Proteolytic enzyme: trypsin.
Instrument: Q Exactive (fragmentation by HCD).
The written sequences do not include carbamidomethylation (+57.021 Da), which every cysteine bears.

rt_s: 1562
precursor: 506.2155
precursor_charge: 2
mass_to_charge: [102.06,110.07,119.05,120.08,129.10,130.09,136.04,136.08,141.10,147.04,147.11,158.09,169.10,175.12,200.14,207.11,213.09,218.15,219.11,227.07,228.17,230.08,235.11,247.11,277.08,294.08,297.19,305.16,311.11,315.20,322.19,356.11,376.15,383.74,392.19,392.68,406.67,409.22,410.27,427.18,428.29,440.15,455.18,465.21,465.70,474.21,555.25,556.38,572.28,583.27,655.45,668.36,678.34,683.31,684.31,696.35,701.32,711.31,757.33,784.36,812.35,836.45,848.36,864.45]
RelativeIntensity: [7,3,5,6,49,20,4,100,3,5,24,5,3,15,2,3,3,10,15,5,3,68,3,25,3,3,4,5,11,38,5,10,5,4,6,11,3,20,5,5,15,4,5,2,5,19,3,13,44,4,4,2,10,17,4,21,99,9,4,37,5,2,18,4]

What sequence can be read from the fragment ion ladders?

From precursor m/z 506.2155 and charge 2+, the neutral mass comes to 1010.416 Da.

With water plus a proton (19.018) as the starting point, the y ladder from the C-terminus reads:
y1 175.12: +156.10 = R
y2 322.19: +147.07 = F
y3 409.22: +87.03 = S
y4 572.28: +163.06 = Y
y5 701.32: +129.04 = E
y6 848.36: +147.04 = M(+15.99)
Mass difference, last y ion to MH+: 163.06 = Y

With a proton (1.007) as the starting point, the b ladder from the N-terminus reads:
b2 311.11: +310.10 = a gap, perhaps M(+15.99) + Y
b3 440.15: +129.04 = E

Assigned peptide YM[+15.9949]EYSFR, theoretical mass 1010.417 Da.

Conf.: 99%
Ions assigned:
102.06  imm. E
120.08  imm. F
136.08  imm. Y
158.09  y1-17
175.12  y1
207.11  internal-SF-28
235.11  internal-SF
247.11  b2-64
277.08  internal-M[+15.9949]E
305.16  y2-17
311.11  b2
322.19  y2
376.15  b3-64
392.19  y3-17
409.22  y3
440.15  b3
474.21  precursor-64^2
555.25  y4-17
572.28  y4
683.31  y5-18
701.32  y5
784.36  y6-64
848.36  y6